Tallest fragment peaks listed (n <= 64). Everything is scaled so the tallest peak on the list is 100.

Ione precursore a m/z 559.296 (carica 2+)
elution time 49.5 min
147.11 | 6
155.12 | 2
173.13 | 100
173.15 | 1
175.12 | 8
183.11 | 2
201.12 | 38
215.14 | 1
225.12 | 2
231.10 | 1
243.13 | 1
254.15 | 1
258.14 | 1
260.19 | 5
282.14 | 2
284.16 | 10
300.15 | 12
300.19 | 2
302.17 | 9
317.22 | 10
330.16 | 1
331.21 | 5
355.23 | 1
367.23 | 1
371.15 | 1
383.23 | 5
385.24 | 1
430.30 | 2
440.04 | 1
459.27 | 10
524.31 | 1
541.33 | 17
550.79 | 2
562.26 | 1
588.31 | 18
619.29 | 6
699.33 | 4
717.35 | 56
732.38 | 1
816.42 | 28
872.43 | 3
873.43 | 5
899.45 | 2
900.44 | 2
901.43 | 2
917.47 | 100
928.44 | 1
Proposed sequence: TVTVEEQGVR
Confidence: almost certain, 99%
Mods: none
Backbone bonds with an ion: 7 of 9
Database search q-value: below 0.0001
Source protein: Flagellar assembly protein T C-terminal domain-containing protein (B9G79_08755, A0A1Z3N871)
Neutral mass: 1116.577 Da
Assigned peaks: 175.12 = y1; 331.21 = y3; 459.27 = y4; 588.31 = y5; 717.35 = y6; 816.42 = y7; 917.47 = y8; 201.12 = b2; 302.17 = b3; 899.45 = y8-18; 900.44 = y8-17; 183.11 = b2-18; 284.16 = b3-18; 383.23 = b4-18; 173.13 = a2; 330.16 = internal TVE; 901.43 = y8-17 13C

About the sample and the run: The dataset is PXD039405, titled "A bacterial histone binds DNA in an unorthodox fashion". Experimental condition: organism: Bdellovibrio bacteriovorus; material: cells; extract: whole cell extract; method: Q Exactive, HCD, 120 min gradient. Protease for the digest: trypsin. Which fragmentation method? HCD.